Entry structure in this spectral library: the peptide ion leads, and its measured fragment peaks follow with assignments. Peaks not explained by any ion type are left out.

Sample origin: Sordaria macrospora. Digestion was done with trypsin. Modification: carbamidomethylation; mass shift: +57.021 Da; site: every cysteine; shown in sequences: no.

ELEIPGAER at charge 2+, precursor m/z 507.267
[84.0448, 3] <E-H2O immonium> | [86.0969, 30] <L/I immonium> | [102.0554, 12] <a1> | [129.0655, 1] <int. GA> | [155.0814, 1] <int. PG> | [175.1189, 8] <y1> | [215.1388, 23] <a2> | [225.1229, 18] <b2-H2O> | [243.1335, 13] <b2> | [265.1400, 7] <y5++> |
[354.1661, 15] <b3-H2O> | [372.1766, 12] <b3> | [432.2195, 5] <y4> | [512.2464, 4] <y5-NH3> | [529.2725, 100] <y5> | [642.3553, 10] <y6> | [753.3900, 1] <y7-H2O> | [771.3987, 13] <y7>
Posterior probability: 0.99

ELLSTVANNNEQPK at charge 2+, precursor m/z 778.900
[129.1022, 9] <y1-H2O> | [147.1127, 6] <y1> | [173.1281, 12] <int. LS-CO> | [183.1130, 5] <int. LS-H2O> | [201.1230, 8] <int. LS> | [215.1391, 42] <a2> | [225.1228, 8] <b2-H2O> | [226.1560, 5] <y2-H2O> | [243.1338, 55] <b2> | [244.1649, 28] <y2> |
[338.2068, 18] <b3-H2O> | [354.2136, 5] <y3-H2O> | [355.1967, 7] <y3-NH3> | [356.2178, 9] <b3> | [372.2243, 7] <y3> | [425.2383, 6] <b4-H2O> | [501.2672, 5] <y4> | [526.2847, 6] <b5-H2O> | [615.3101, 5] <y5> | [729.3495, 13] <y6> |
[843.3949, 33] <y7> | [897.4081, 14] <y8-NH3> | [914.4311, 100] <y8> | [996.4736, 5] <y9-NH3> | [1013.4954, 46] <y9> | [1097.5168, 3] <y10-NH3> | [1114.5487, 34] <y10> | [1184.5485, 9] <y11-NH3> | [1201.5801, 50] <y11> | [1314.6538, 12] <y12>
Posterior probability: 0.99

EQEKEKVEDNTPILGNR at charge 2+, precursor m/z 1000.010
[175.1191, 6] <y1> | [240.0983, 8] <b2-H2O> | [240.1345, 13] <int. EK-H2O> | [241.0817, 1] <b2-NH3> | [258.1096, 4] <b2> | [258.1455, 5] <int. EK> | [289.1619, 2] <y2> | [346.1823, 15] <y3> | [369.1337, 4] <b3-H2O> | [386.2398, 2] <int. KEK> |
[387.1489, 2] <b3> | [442.2407, 1] <y4-NH3> | [459.2675, 10] <y4> | [497.2371, 3] <b4-H2O> | [515.2515, 3] <b4> | [626.2778, 19] <b5-H2O> | [644.2886, 16] <b5> | [652.3784, 2] <y6-NH3> | [669.4039, 26] <y6> | [678.3663, 2] <y12++> |
[754.3746, 5] <b6-H2O> | [770.4547, 7] <y7> | [772.3812, 8] <b6> | [798.4257, 1] <y14-NH3++> | [806.9325, 15] <y14++> | [843.4580, 2] <a7> | [853.4409, 13] <b7-H2O> | [862.4509, 2] <y15-H2O++> | [867.4684, 1] <y8-NH3> | [871.4536, 24] <b7> |
[884.4948, 45] <y8> | [926.4846, 3] <y16-H2O++> | [935.4918, 5] <y16++> | [982.4852, 18] <b8-H2O> | [991.0021, 100] <prec-H2O++> | [1097.5117, 8] <b9-H2O> | [1110.5548, 4] <y10-H2O> | [1111.5437, 2] <y10-NH3> | [1115.5208, 14] <b9> | [1128.5674, 52] <y10> |
[1211.5378, 2] <b10-H2O> | [1227.6315, 55] <y11> | [1229.5667, 2] <b10> | [1312.5903, 6] <b11-H2O> | [1330.6068, 8] <b11> | [1338.6860, 2] <y12-NH3> | [1355.7292, 46] <y12> | [1466.7537, 3] <y13-H2O> | [1467.7271, 1] <y13-NH3> | [1484.7708, 33] <y13> |
[1522.7300, 1] <b13-H2O> | [1540.7378, 4] <b13> | [1612.8838, 5] <y14> | [1635.8165, 5] <b14-H2O> | [1653.8125, 6] <b14> | [1741.8889, 5] <y15> | [1824.8820, 3] <b16>
Posterior probability: 0.99

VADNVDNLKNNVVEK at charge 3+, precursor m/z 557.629
[129.1023, 26] <y1-H2O> | [130.0862, 16] <y1-NH3> | [143.1180, 100] <a2> | [147.1129, 32] <y1> | [159.0763, 3] <int. AD-CO> | [171.1131, 55] <b2> | [186.1230, 9] <int. NV-CO> | [187.0705, 5] <int. AD> | [202.0821, 5] <int. DN-CO> | [214.1179, 6] <int. NV> |
[230.0769, 42] <int. DN> | [258.1452, 35] <a3> | [276.1552, 38] <y2> | [286.1390, 9] <b3> | [301.1149, 19] <int. ADN> | [328.1613, 6] <int. NNV> | [329.1468, 10] <int. DNV> | [372.1879, 9] <a4> | [375.2239, 36] <y3> | [400.1830, 8] <b4> |
[444.1721, 5] <int. DNVD> | [456.2553, 6] <int. KNNV> | [474.2924, 6] <y4> | [529.3020, 4] <y9++> | [586.8136, 13] <y10++> | [588.3333, 8] <y5> | [693.3754, 20] <y12++> | [702.3782, 40] <y6> | [777.8883, 6] <y14-NH3++> | [830.4736, 38] <y7> |
[943.5621, 20] <y8> | [1040.5679, 4] <y9-NH3> | [1057.5977, 23] <y9> | [1154.6125, 3] <y10-H2O> | [1155.5938, 18] <y10-NH3> | [1172.6272, 51] <y10> | [1271.6873, 18] <y11> | [1367.7211, 17] <y12-H2O> | [1500.7698, 77] <y13> | [1571.8003, 70] <y14>
Posterior probability: 0.99

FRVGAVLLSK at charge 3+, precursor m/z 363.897
[84.0811, 15] <K-NH3 immonium> | [86.0967, 71] <L/I immonium> | [101.1077, 3] <K immonium> | [120.0809, 7] <F immonium> | [129.1022, 22] <y1-H2O> | [130.0862, 11] <y1-NH3> | [143.1177, 1] <int. AV-CO> | [147.1129, 26] <y1> | [171.1126, 1] <int. AV> | [173.1289, 2] <int. LS-CO> |
[185.1643, 6] <int. VL-CO> | [199.1801, 13] <int. LL-CO> | [201.1233, 4] <int. LS> | [213.1598, 3] <int. VL> | [216.1340, 17] <y2-H2O> | [217.1169, 1] <y2-NH3> | [227.1753, 9] <int. LL> | [230.6606, 4] <y4++> | [234.1446, 68] <y2> | [287.1498, 10] <b2-NH3> |
[304.1756, 7] <b2> | [314.2071, 1] <int. LLS> | [329.2186, 3] <y3-H2O> | [347.2286, 53] <y3> | [442.3002, 3] <y4-H2O> | [460.3182, 40] <y4> | [503.3085, 47] <a5> | [531.3027, 100] <b5> | [559.3829, 6] <y5> | [602.3772, 58] <a6> |
[630.3713, 54] <b6> | [715.4600, 3] <a7> | [743.4539, 6] <b7>
Posterior probability: 0.99